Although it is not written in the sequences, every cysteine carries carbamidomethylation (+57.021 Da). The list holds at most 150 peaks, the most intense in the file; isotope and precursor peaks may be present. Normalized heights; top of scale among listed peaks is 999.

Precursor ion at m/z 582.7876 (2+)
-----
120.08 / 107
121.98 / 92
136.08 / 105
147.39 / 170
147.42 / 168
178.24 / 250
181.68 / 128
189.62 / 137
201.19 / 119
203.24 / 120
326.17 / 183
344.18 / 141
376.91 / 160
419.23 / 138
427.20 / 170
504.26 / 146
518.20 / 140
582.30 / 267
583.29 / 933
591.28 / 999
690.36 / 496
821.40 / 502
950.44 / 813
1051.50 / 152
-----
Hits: {"LTEMVSNQSR": "99%"}
Mods: none
Calculated mass: 1163.5605 Da
Matched intensity: 52%
Backbone bonds with an ion: 6 of 9
Source protein: Enhancer of mRNA-decapping protein 4 isoform X1 (LOC113501101, A0A7E5WB31)
Residues: 938-947
Measured neutral mass: 1163.561 Da
Peak annotations:
591.28	y5
950.44	y8
821.40	y7
690.36	y6
326.17	b3-H2O
1051.50	y9
504.26	y4
344.18	b3

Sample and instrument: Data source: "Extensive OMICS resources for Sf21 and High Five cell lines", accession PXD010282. Organisms in this study: Spodoptera frugiperda and Trichoplusia ni. Sample conditions: strain: High Five; material: cells; extract: tryptic peptides, high pH reversed-phase prefractionated; method: MaxQuant Andromeda peak list, HCD FTMS. enzyme=trypsin. Processing: isotope clusters collapsed and converted to charge 1; other peaks left as measured.